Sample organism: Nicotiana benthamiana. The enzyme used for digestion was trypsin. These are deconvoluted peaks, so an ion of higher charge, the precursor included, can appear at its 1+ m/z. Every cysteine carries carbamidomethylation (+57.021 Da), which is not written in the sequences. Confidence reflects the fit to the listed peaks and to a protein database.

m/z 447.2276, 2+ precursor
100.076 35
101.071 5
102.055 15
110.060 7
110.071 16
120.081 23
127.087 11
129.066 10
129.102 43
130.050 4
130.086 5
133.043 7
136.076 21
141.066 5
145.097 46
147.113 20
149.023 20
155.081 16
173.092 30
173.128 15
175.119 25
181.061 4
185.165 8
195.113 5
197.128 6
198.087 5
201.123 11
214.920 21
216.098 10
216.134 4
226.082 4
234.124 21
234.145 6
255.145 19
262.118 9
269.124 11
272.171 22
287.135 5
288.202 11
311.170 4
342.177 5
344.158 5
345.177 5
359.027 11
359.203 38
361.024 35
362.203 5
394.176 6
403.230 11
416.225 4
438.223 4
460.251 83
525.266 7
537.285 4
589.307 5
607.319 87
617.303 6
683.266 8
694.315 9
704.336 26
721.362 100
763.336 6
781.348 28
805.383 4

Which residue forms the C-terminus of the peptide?
Arginine, symbol R.

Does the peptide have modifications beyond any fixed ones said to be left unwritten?
No, none.

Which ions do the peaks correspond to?
- y6, 721.362
- y5, 607.319
- y4, 460.251
- a2, 145.097
- y3, 359.203
- b2, 173.092
- y6-NH3, 704.336
- y1, 175.119
- immonium F, 120.081
- y2, 272.171
- internal-NF-CO, 234.124
- y2-NH3, 255.145
- b2-H2O, 155.081
- b3-H2O, 269.124
- internal-TN, 216.098
- internal-NF, 262.118
- b3, 287.135
- y3-NH3, 342.177
- internal-TN-H2O, 198.087
- y5-H2O, 589.307
- y7-NH3, 805.383
- prec-H2O²⁺, 438.223

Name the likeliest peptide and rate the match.
ATNFTSPR
Probability: 0.99
Other contenders: -

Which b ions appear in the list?
b2 and b3.

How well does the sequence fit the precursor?
The m/z calculates to 447.2274, so the error is +0.4 ppm.

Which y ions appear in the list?
y1, y2, y3, y4, y5 and y6.

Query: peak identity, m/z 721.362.
What appears at m/z 721.362 is y6, namely the last 6 residues (NFTSPR), charge 1+.